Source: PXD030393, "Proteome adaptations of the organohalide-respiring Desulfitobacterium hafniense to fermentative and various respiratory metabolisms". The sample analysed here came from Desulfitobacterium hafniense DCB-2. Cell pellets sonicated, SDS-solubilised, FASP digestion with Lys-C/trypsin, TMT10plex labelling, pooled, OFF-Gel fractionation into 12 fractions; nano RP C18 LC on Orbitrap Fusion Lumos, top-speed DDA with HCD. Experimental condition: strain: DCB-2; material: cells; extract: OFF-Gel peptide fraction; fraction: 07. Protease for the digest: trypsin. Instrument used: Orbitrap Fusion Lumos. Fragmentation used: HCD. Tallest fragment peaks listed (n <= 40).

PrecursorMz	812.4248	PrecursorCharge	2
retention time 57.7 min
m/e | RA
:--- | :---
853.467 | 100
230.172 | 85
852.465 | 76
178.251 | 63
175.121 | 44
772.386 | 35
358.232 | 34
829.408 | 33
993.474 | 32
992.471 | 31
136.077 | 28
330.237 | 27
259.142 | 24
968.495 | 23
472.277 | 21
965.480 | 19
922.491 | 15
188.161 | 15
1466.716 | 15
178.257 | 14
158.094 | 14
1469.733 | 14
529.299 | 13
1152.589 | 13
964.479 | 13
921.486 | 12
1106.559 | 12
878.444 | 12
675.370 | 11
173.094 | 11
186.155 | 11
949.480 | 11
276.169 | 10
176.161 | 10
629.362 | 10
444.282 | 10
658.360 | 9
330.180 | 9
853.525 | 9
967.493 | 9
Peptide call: [TMT6plex]-QNGQN[Deamidated]GYIATATR (0.99)
Molecular formula: C65[13C]4H111N20[15N]O24; Calculated monoisotopic mass: 1622.8215 Da; Precursor error: +8.3 ppm; Matched intensity: 60%; Bond coverage: 9 of 12; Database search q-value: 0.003; From protein: VanW family protein (Dhaf_4437, B8FVP0); Protein positions: 402-414; Taxon: Desulfitobacterium hafniense
Assignments: y1 +R = 175.121; y2 +T = 276.169; y8 = 852.465; y9 +N[Deamidated] = 967.493; b1 +[TMT6plex]-Q = 358.232; b2 +N = 472.277; b3 +G = 529.299; b5 +QN[Deamidated] = 772.386; b6 +G = 829.408; b7 +Y = 992.471; y1-NH3 = 158.094; y2-NH3 = 259.142; y3-NH3 = 330.180; y9-H2O = 949.480; a1 = 330.237; a2 = 444.282; a7 = 964.479; internal AT = 173.094; imm Y = 136.077; cleaved tag = 230.172; b7 isotope = 993.474